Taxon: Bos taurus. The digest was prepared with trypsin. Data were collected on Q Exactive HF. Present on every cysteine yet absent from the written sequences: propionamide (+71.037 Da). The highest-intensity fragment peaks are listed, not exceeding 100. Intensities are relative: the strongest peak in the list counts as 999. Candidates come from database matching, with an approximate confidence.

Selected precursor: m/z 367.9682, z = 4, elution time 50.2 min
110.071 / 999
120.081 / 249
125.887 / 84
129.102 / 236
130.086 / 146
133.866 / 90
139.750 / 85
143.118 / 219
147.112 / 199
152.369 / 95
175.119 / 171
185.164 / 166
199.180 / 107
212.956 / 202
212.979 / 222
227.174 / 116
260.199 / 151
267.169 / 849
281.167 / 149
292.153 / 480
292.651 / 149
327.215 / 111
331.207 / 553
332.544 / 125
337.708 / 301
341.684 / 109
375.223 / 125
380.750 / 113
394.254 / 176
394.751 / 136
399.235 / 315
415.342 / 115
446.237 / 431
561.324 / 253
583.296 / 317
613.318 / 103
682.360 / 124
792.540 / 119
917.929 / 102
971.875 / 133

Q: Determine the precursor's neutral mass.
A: 1467.844 Da, the result of (m/z minus 1.00728) times 4.

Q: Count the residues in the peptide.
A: Length: 13 residues.

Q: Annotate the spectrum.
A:
110.071  imm. H
143.118  a2
175.119  y1
199.180  internal-LL-CO
227.174  internal-LL
281.167  b5^2+
292.153  y5^2+
327.215  b3
331.207  y3
337.708  b6^2+
341.684  y6^2+
394.254  b7^2+
399.235  b11^3+
446.237  y4
561.324  b5
583.296  y5
682.360  y6

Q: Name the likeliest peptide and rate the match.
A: GLRPHLLVHDGVR
Chance of being right: 99%